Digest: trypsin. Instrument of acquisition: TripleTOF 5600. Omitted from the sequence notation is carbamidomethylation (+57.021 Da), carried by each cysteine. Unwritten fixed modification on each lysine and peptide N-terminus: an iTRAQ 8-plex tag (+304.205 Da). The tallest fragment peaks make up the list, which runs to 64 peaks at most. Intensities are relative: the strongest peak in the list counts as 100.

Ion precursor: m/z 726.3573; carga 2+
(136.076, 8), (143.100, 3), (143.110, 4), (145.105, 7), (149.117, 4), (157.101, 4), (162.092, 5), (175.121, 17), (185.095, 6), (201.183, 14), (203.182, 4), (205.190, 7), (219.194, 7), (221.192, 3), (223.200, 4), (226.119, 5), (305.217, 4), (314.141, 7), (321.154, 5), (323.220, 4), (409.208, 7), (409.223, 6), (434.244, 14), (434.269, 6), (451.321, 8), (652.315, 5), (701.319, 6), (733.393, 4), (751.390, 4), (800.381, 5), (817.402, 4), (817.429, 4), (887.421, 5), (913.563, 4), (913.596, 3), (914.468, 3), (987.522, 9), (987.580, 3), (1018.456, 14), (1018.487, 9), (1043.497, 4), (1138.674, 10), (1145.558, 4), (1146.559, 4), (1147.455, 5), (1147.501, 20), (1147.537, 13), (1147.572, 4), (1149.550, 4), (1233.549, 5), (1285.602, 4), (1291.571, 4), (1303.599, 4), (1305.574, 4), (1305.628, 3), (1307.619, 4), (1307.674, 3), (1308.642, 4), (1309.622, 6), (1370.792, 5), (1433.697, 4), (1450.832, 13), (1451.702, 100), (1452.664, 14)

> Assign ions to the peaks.
175.121,y1 +R
409.223,y3 +AY
701.319,y5 +YE
800.381,y6 +V
887.421,y7 +S
1018.456,y8 +M
434.244,b1 +E
652.315,b3 +MS
751.390,b4 +V
914.468,b5 +Y
1043.497,b6 +E
321.154,y2-NH3
733.393,b4-H2O
1451.702,precursor
136.076,immonium Y

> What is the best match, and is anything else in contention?
EMSVYEAYR (confidence 0.99)